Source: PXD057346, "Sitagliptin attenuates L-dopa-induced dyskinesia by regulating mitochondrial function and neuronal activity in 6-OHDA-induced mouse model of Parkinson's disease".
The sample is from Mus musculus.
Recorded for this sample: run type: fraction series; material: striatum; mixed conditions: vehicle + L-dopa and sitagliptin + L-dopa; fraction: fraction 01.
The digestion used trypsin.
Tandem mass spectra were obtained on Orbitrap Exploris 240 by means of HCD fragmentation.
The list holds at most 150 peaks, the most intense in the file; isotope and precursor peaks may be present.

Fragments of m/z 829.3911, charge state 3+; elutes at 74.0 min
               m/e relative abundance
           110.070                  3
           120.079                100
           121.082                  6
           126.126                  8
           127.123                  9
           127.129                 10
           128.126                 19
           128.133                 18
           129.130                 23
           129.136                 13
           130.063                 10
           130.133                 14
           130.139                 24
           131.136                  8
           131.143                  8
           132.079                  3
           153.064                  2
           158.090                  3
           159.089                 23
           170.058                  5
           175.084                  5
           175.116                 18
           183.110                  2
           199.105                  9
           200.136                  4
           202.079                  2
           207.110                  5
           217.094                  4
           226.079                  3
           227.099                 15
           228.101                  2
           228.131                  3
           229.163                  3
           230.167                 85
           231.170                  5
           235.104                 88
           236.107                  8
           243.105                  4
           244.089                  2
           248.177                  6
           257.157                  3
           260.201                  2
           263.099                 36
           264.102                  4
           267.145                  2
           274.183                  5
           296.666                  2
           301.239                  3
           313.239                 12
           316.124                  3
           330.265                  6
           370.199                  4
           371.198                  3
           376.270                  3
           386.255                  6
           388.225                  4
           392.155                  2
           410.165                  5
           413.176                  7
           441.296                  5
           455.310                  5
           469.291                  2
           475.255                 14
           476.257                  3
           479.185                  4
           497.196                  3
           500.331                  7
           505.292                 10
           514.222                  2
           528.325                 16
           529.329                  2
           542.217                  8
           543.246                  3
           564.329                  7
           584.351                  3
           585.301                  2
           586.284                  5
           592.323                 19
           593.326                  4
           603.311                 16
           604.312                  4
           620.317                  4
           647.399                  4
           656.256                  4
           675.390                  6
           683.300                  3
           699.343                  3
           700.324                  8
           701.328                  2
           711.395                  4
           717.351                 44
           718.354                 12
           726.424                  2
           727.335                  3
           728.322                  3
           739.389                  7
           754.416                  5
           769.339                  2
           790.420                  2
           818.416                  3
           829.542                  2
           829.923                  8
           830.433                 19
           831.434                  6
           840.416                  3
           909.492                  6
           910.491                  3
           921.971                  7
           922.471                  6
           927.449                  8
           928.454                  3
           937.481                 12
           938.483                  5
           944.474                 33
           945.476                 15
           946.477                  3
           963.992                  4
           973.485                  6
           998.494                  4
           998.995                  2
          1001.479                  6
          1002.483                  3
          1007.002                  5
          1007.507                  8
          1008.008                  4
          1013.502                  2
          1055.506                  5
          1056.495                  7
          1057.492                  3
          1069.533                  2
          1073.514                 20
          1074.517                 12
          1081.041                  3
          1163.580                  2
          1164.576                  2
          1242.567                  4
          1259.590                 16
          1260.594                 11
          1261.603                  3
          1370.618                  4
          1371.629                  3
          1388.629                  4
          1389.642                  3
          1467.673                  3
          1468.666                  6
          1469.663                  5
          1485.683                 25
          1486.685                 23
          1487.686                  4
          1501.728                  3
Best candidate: DFFSM[Oxidation]K[TMT6plex]PEWENLNQSNVR, probability 0.99
Molecular formula: C107[13C]4H165N28[15N]O34S
Theoretical neutral mass: 2485.1899 Da
Error: -15.4 ppm
Bonds covered: 15 of 17
From protein: Solute carrier family 12 member 5 (Slc12a5, Q91V14)
Position in protein: 1053-1070
Taxon: Mus musculus
Measured neutral mass: 2485.151 Da
Stretches of unproven order: D1-F2, N11-L12
Peak labels: 120.079 = F immonium, 121.082 = F immonium 13C, 126.126 = tag reporter, 127.123 = tag reporter, 127.129 = tag reporter, 128.126 = tag reporter, 128.133 = tag reporter, 129.130 = tag reporter, 129.136 = tag reporter, 130.133 = tag reporter, 130.139 = tag reporter, 131.136 = tag reporter, 131.143 = tag reporter, 158.090 = y1-17, 159.089 = W immonium, 175.116 = y1, 199.105 = int(PE-28), 200.136 = int(NL-28), 202.079 = int(SN), 226.079 = int(EN-18), 227.099 = int(PE), 228.101 = int(PE) 13C, 228.131 = int(NL), 230.167 = intact tag, 231.170 = intact tag 13C, 235.104 = a2, 236.107 = a2 13C, 243.105 = int(NQ), 244.089 = int(EN), 257.157 = y2-17, 263.099 = b2, 264.102 = b2 13C, 274.183 = y2, 316.124 = int(EW), 388.225 = y3, 392.155 = b3-18, 410.165 = b3, 413.176 = int(PEW), 455.310 = int(K[TMT6plex]P), 475.255 = y4, 476.257 = y4 13C, 479.185 = b4-18, 497.196 = b4, 505.292 = int(M[Oxidation]K[TMT6plex]), 542.217 = int(PEWE), 543.246 = int(WENL), 584.351 = int(K[TMT6plex]PE), 585.301 = y5-18, 586.284 = y5-17, 592.323 = int(SM[Oxidation]K[TMT6plex]), 593.326 = int(SM[Oxidation]K[TMT6plex]) 13C, 603.311 = y5, 604.312 = y5 13C, 656.256 = int(PEWEN), 699.343 = y6-18, 700.324 = y6-17, 701.328 = y6-17 13C, 717.351 = y6, 718.354 = y6 13C, 739.389 = int(FSM[Oxidation]K[TMT6plex]), 769.339 = int(PEWENL), 921.971 = y13(2+), 922.471 = y13(2+) 13C, 927.449 = y8-17, 928.454 = y8-17 13C, 937.481 = b6-64, 938.483 = b6-64 13C, 944.474 = y8, 945.476 = y8 13C, 946.477 = y8 13C2, 973.485 = a6, 1001.479 = b6, 1002.483 = b6 13C, 1055.506 = y9-18, 1056.495 = y9-17, 1057.492 = y9-17 13C, 1073.514 = y9, 1074.517 = y9 13C, 1163.580 = b8-64, 1164.576 = b8-64 13C, 1242.567 = y10-17, 1259.590 = y10, 1260.594 = y10 13C, 1261.603 = y10 13C2, 1370.618 = y11-18, 1371.629 = y11-18 13C, 1388.629 = y11, 1389.642 = y11 13C, 1467.673 = y12-18, 1468.666 = y12-17, 1469.663 = y12-17 13C, 1485.683 = y12, 1486.685 = y12 13C, 1487.686 = y12 13C2